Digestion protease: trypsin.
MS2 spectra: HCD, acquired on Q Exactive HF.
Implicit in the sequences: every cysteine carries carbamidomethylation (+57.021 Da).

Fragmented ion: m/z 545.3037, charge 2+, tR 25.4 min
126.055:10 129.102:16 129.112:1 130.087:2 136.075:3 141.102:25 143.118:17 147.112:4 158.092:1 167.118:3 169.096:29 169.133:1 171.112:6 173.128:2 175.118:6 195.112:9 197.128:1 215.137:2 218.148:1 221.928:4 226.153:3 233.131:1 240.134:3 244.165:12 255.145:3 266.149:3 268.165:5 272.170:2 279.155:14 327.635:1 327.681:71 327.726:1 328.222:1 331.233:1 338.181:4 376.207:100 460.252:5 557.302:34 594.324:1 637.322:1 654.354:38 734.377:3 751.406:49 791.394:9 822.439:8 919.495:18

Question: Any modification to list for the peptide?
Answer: Negative.

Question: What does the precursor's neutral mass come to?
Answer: Result 1088.593 Da; calc: (m/z − 1.00728) × 2.

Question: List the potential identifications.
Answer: AVPAPPPTSPR (99%)

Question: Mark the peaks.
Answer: 376.207 y(7)++, 327.681 y(6)++, 751.406 y(7)+, 654.354 y(6)+, 557.302 y(5)+, 169.096 int. PA, 141.102 int. PA-CO, 919.495 y(9)+, 143.118 a(2)+, 279.155 y(5)++, 195.112 int. PP, 822.439 y(8)+, 175.118 y(1)+, 171.112 b(2)+, 268.165 b(3)+, 460.252 y(4)+, 167.118 int. PP-CO, 255.145 y(2)-NH3+, 734.377 y(7)-NH3+, 266.149 int. PAP, 272.170 y(2)+, 169.133 int. VP-CO, 158.092 y(1)-NH3+, 197.128 int. VP, 637.322 y(6)-NH3+, 129.112 immonium R

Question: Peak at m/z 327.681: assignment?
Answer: The peak at m/z 327.681 is assigned to y(6)++, which represents the last 6 residues (PPTSPR), charge 2+.